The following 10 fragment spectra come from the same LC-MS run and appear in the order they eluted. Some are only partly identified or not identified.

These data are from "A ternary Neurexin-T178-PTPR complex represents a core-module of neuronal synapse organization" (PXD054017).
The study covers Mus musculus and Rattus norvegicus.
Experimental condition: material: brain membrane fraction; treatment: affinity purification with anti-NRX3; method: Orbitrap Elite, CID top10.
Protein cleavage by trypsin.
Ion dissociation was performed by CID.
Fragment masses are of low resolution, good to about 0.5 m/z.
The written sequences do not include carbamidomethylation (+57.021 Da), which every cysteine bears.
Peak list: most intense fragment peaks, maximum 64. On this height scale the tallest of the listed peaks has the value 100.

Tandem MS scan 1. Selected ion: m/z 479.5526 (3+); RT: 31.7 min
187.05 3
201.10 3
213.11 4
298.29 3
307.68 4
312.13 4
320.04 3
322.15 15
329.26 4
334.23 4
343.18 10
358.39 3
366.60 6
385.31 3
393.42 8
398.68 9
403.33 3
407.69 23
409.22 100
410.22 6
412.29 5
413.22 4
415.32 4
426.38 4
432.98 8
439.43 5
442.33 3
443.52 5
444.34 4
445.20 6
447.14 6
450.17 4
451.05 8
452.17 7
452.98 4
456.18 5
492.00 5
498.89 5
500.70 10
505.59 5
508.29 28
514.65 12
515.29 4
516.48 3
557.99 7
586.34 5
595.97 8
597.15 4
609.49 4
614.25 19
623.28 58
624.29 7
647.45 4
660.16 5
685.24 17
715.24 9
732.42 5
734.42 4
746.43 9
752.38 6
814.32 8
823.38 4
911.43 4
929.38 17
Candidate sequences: {"VM(ox)HTEAEDVSFR": 0.99}
Precursor neutral mass: 1435.636 Da
Labelled peaks:
| m/z | ion |
|---|---|
| 409.22 | y(3) |
| 623.28 | y(5) |
| 508.29 | y(4) |
| 407.69 | b(7)^2 |
| 614.25 | b(5) |
| 685.24 | b(6) |
| 929.38 | b(8) |
| 322.15 | y(2) |
| 514.65 | b(9)^2 |
| 343.18 | b(6)^2 |
| 398.68 | b(7)-H2O^2 |
| 814.32 | b(7) |
| 624.29 | y(5)+i |
| 410.22 | y(3)+i |
| 752.38 | y(6) |
| 412.29 | y(7)^2 |
| 823.38 | y(7) |

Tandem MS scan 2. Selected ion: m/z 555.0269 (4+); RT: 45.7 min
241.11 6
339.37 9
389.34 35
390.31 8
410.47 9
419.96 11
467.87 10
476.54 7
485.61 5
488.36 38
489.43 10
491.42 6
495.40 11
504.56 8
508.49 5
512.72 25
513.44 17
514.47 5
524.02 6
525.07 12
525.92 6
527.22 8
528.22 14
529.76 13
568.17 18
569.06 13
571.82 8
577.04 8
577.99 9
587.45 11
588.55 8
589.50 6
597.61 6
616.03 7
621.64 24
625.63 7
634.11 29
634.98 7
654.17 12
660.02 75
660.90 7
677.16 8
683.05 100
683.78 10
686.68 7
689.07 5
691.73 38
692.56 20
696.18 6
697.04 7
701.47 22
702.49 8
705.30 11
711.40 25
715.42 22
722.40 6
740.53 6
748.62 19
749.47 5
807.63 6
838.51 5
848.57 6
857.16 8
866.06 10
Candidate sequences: {"GNSD(-h2o)RPLNDNQWHNVVITR": 0.50, "GNS(-h2o)DRPLNDNQWHNVVITR": 0.30, "GNSDRPLND(-h2o)NQWHNVVITR": 0.10}
Precursor neutral mass: 2216.078 Da
Labelled peaks, assuming the first:
| m/z | ion |
|---|---|
| 683.05 | y(17)^3 |
| 488.36 | y(4) |
| 691.73 | y(11)^2 |
| 389.34 | y(3) |
| 634.11 | y(10)^2 |
| 621.64 | y(15)^3 |
| 701.47 | y(6) |
| 748.62 | y(12)^2 |
| 419.96 | y(7)^2 |
| 587.45 | y(5) |
| 705.30 | b(7)-NH3 |
| 489.43 | y(4)+i |
| 390.31 | y(3)+i |
| 577.04 | y(9)^2 |
| 702.49 | y(6)+i |
| 241.11 | b(3)-H2O |
| 722.40 | b(7) |
| 838.51 | y(7) |

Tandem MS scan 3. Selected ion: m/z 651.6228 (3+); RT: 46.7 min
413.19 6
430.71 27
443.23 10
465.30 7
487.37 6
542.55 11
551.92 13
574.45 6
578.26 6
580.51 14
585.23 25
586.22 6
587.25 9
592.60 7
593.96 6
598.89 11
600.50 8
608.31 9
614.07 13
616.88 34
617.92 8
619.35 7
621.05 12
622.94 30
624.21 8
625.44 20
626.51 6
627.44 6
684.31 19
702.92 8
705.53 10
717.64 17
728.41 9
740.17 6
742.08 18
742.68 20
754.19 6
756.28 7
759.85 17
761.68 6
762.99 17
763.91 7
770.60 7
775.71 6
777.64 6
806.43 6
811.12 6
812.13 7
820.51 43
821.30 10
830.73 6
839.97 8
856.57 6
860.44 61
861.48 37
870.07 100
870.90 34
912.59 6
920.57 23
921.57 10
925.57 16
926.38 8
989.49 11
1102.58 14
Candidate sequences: {"LTVDDDVAEGTMVGDHTR plus a sodium ion in place of a proton (+21.982 Da), site not determined": 0.90}
Precursor neutral mass: 1951.847 Da
Labelled peaks:
| m/z | ion |
|---|---|
| 870.07 | y(16)^2 |
| 820.51 | y(15)^2 |
| 585.23 | y(5) |
| 920.57 | y(17)^2 |
| 684.31 | y(6) |
| 762.99 | y(14)^2 |
| 1102.58 | y(10) |
| 580.51 | y(16)^3 |
| 614.07 | y(17)^3 |
| 551.92 | y(10)^2 |
| 705.53 | y(13)^2 |
| 587.25 | y(11)^2 |
| 487.37 | y(9)^2 |
| 586.22 | y(5)+i |
| 413.19 | y(3) |

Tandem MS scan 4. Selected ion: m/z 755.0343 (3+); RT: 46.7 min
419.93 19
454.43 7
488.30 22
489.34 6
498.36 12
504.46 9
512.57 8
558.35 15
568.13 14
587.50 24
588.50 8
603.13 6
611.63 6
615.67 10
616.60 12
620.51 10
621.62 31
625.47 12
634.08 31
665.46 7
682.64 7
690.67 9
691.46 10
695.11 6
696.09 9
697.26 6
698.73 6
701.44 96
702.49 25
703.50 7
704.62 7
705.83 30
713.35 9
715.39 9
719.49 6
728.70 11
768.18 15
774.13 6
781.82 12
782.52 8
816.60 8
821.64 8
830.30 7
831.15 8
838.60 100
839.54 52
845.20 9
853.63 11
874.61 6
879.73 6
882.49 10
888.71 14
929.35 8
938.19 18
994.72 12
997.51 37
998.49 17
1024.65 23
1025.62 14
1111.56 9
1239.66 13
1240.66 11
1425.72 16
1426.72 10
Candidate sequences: {"(fo)-GNSDRPLNDNQWHNVVITR": 0.70, "GNS(fo)DRPLNDNQWHNVVITR": 0.20}
Precursor neutral mass: 2262.081 Da
Labelled peaks, assuming the first:
| m/z | ion |
|---|---|
| 838.60 | y(7) |
| 701.44 | y(6) |
| 839.54 | y(7)+i |
| 997.51 | b(9) |
| 634.08 | y(10)^2 |
| 621.62 | y(15)^3 |
| 702.49 | y(6)+i |
| 587.50 | y(5) |
| 1024.65 | y(8) |
| 488.30 | y(4) |
| 419.93 | y(7)^2 |
| 938.19 | b(16)^2 |
| 998.49 | b(9)+i |
| 1425.72 | b(12) |
| 558.35 | b(5) |
| 1025.62 | y(8)+i |
| 888.71 | b(15)^2 |
| 568.13 | y(9)-H2O^2 |
| 1239.66 | b(11) |
| 994.72 | b(17)^2 |
| 781.82 | b(13)^2 |
| 1240.66 | b(11)+i |
| 853.63 | y(14)^2 |
| 691.46 | y(11)^2 |
| 620.51 | b(11)^2 |
| 882.49 | b(8) |
| 1426.72 | b(12)+i |
| 713.35 | b(12)^2 |
| 1111.56 | b(10) |
| 588.50 | y(5)+i |
| 821.64 | y(7)-NH3 |
| 704.62 | b(12)-H2O^2 |
| 489.34 | y(4)+i |

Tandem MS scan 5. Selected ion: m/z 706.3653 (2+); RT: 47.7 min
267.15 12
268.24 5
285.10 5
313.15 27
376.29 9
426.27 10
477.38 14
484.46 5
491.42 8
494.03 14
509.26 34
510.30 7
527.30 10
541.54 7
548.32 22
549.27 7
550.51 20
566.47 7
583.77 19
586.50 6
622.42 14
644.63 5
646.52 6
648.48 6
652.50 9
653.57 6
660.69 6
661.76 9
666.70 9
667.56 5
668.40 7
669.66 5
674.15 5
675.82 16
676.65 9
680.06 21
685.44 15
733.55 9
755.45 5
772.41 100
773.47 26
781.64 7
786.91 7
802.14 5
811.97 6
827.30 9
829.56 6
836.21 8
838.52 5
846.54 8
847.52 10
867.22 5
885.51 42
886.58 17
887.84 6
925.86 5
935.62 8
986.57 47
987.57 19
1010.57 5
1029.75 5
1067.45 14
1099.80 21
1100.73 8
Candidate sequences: {"(fo)-NGILTISHATSNR": 0.85}
Precursor neutral mass: 1410.716 Da
Labelled peaks:
| m/z | ion |
|---|---|
| 772.41 | y(7) |
| 986.57 | y(9) |
| 885.51 | y(8) |
| 509.26 | b(5)-H2O |
| 313.15 | b(3) |
| 773.47 | y(7)+i |
| 548.32 | y(5) |
| 550.51 | y(10)^2 |
| 987.57 | y(9)+i |
| 886.58 | y(8)+i |
| 685.44 | y(6) |
| 494.03 | y(9)^2 |
| 477.38 | y(4) |
| 622.42 | b(6)-H2O |
| 527.30 | b(5) |
| 426.27 | b(4) |
| 847.52 | b(8)-NH3 |
| 376.29 | y(3) |
| 846.54 | b(8)-H2O |
| 935.62 | b(9) |
| 668.40 | y(6)-NH3 |
| 549.27 | y(5)+i |
| 755.45 | y(7)-NH3 |

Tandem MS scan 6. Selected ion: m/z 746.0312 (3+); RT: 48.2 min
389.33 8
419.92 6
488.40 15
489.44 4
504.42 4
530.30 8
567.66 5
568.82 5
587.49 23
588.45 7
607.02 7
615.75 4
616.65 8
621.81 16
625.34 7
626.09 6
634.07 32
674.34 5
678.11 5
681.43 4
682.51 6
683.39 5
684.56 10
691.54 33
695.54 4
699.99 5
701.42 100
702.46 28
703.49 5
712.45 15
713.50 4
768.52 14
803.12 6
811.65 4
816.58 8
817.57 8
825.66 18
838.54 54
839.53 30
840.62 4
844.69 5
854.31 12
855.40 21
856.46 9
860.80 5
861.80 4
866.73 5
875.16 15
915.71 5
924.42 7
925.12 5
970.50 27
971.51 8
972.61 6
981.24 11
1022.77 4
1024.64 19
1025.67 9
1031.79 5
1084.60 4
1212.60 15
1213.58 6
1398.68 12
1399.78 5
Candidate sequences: {"GNSDRPLN(deam)DNQWHNVVITR": 0.90}
Precursor neutral mass: 2235.072 Da
Labelled peaks:
| m/z | ion |
|---|---|
| 701.42 | y(6) |
| 838.54 | y(7) |
| 691.54 | y(11)^2 |
| 634.07 | y(10)^2 |
| 839.53 | y(7)+i |
| 702.46 | y(6)+i |
| 970.50 | b(9) |
| 587.49 | y(5) |
| 855.40 | b(8) |
| 1024.64 | y(8) |
| 825.66 | b(14)^2 |
| 621.81 | y(15)^3 |
| 875.16 | b(15)^2 |
| 488.40 | y(4) |
| 1212.60 | b(11) |
| 712.45 | a(7) |
| 768.52 | b(13)^2 |
| 1398.68 | b(12) |
| 854.31 | y(14)^2 |
| 981.24 | b(17)^2 |
| 684.56 | y(6)-NH3 |
| 1025.67 | y(8)+i |
| 856.46 | b(8)+i |
| 389.33 | y(3) |
| 530.30 | b(5) |
| 971.51 | b(9)+i |
| 924.42 | b(16)^2 |
| 588.45 | y(5)+i |
| 607.02 | b(11)^2 |
| 1213.58 | b(11)+i |
| 699.99 | b(12)^2 |
| 1399.78 | b(12)+i |
| 1031.79 | b(18)^2 |
| 1084.60 | b(10) |
| 489.44 | y(4)+i |

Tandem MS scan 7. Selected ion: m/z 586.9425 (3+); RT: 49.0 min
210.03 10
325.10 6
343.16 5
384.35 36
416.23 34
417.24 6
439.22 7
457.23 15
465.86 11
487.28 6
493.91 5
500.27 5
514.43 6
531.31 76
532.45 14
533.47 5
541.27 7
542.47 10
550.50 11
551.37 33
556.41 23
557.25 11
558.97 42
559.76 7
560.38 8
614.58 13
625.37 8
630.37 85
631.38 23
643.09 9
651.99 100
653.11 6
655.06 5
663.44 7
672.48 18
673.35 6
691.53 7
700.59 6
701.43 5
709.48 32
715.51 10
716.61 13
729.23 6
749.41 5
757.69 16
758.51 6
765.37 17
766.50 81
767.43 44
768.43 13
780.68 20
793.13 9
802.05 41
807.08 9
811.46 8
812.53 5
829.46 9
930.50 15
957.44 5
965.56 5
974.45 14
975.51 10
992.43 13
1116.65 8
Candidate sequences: {"(fo)-KANDGEWYHVDIQR": 0.80, "K(fo)ANDGEWYHVDIQR": 0.10}
Precursor neutral mass: 1757.806 Da
Labelled peaks, assuming the first:
| m/z | ion |
|---|---|
| 651.99 | y(10)^2 |
| 630.37 | y(5) |
| 766.50 | y(12)^2 |
| 531.31 | y(4) |
| 767.43 | y(6) |
| 558.97 | y(8)^2 |
| 802.05 | y(13)^2 |
| 384.35 | y(6)^2 |
| 416.23 | y(3) |
| 709.48 | y(11)^2 |
| 631.38 | y(5)+i |
| 556.41 | b(9)-H2O^2 |
| 672.48 | b(11)^2 |
| 930.50 | y(7) |
| 457.23 | b(4) |
| 974.45 | b(8)-H2O |
| 532.45 | y(4)+i |
| 992.43 | b(8) |
| 768.43 | y(6)+i |
| 465.86 | y(7)^2 |
| 975.51 | b(8)-H2O+i |
| 793.13 | b(13)^2 or y(13)-H2O^2 |
| 829.46 | b(7) |
| 625.37 | b(6)-H2O |
| 1116.65 | y(8) |
| 439.22 | b(4)-H2O |
| 663.44 | b(11)-H2O^2 |
| 417.24 | y(3)+i |
| 325.10 | b(3)-NH3 |
| 749.41 | y(6)-H2O |

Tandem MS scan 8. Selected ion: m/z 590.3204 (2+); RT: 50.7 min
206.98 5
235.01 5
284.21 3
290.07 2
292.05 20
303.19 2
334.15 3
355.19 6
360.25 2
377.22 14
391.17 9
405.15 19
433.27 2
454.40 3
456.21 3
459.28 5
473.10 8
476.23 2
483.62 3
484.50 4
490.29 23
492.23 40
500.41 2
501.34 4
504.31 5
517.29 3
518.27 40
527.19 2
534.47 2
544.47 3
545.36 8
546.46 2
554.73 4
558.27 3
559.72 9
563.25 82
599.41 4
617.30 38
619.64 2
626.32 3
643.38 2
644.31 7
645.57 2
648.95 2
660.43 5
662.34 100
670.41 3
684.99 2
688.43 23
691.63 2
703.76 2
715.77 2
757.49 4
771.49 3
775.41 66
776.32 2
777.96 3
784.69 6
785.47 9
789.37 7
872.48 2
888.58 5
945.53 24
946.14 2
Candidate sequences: {"AYGLLVATTS(fo)R": 0.85}
Precursor neutral mass: 1178.626 Da
Labelled peaks:
| m/z | ion |
|---|---|
| 662.34 | y(6) |
| 563.25 | y(5) |
| 775.41 | y(7) |
| 518.27 | b(5) |
| 492.23 | y(4) |
| 617.30 | b(6) |
| 945.53 | y(9) |
| 490.29 | a(5) |
| 688.43 | b(7) |
| 292.05 | b(3) |
| 405.15 | b(4) |
| 377.22 | a(4) |
| 391.17 | y(3) |
| 473.10 | y(9)^2 |
| 644.31 | y(6)-H2O |
| 789.37 | b(8) |
| 660.43 | a(7) |
| 888.58 | y(8) |
| 235.01 | b(2) |
| 599.41 | b(6)-H2O |
| 757.49 | y(7)-H2O |
| 771.49 | b(8)-H2O |
| 670.41 | b(7)-H2O |
| 776.32 | y(7)+i |
| 290.07 | y(2) |
| 872.48 | b(9)-H2O |

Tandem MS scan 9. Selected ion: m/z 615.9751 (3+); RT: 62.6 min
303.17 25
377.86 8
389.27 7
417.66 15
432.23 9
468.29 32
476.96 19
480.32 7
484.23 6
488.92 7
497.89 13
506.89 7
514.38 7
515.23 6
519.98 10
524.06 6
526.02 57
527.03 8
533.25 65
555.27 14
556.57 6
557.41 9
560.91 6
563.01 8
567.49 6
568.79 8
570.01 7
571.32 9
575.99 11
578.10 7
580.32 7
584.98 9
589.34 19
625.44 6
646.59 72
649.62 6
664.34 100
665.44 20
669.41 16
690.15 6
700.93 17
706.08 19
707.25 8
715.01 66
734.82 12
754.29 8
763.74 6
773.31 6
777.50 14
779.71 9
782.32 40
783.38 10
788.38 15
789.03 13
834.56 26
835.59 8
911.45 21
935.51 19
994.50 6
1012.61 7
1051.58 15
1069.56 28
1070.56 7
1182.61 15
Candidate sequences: {"(fo)-LEFHNIETGIMTEKR": 0.90}
Precursor neutral mass: 1844.903 Da
Labelled peaks:
| m/z | ion |
|---|---|
| 664.34 | y(5) |
| 646.59 | y(11)^2 |
| 715.01 | y(12)^2 |
| 533.25 | y(4) |
| 526.02 | y(13)^3 |
| 782.32 | b(6) |
| 468.29 | y(8)^2 |
| 1069.56 | b(9) |
| 834.56 | y(7) |
| 303.17 | y(2) |
| 911.45 | b(7) |
| 665.44 | y(5)+i |
| 935.51 | y(8) |
| 589.34 | y(10)^2 |
| 476.96 | y(12)^3 |
| 706.08 | y(12)-H2O^2 |
| 669.41 | b(5) |
| 788.38 | y(13)^2 |
| 417.66 | y(7)^2 |
| 1182.61 | b(10) |
| 555.27 | b(4) |
| 777.50 | y(6) |
| 497.89 | b(8)-H2O^2 |
| 783.38 | b(6)+i |
| 432.23 | y(3) |
| 835.59 | y(7)+i |
| 1070.56 | b(9)+i |
| 389.27 | y(6)^2 |
| 506.89 | b(8)^2 |
| 580.32 | y(10)-H2O^2 |
| 1012.61 | b(8) |
| 994.50 | b(8)-H2O |

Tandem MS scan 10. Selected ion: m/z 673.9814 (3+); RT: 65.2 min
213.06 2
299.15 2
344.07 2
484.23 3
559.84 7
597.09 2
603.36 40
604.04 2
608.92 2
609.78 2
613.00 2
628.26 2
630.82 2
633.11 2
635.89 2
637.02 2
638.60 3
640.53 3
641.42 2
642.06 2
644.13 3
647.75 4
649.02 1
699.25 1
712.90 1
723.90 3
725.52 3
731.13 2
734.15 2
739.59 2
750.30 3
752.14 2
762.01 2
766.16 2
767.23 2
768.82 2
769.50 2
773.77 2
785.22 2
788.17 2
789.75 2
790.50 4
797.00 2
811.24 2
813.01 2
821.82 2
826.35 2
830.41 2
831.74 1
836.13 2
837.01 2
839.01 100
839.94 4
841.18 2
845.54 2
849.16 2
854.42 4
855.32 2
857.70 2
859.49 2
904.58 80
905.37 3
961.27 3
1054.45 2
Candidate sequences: {"VIMPMVMHT(fo)EAEDVSFR": 0.30}
Precursor neutral mass: 2018.922 Da
Labelled peaks:
| m/z | ion |
|---|---|
| 839.01 | y(14)^2 |
| 904.58 | y(15)^2 |
| 603.36 | y(15)^3 |
| 790.50 | y(13)^2 |
| 213.06 | b(2) |
| 609.78 | y(10)^2 |
| 344.07 | b(3) |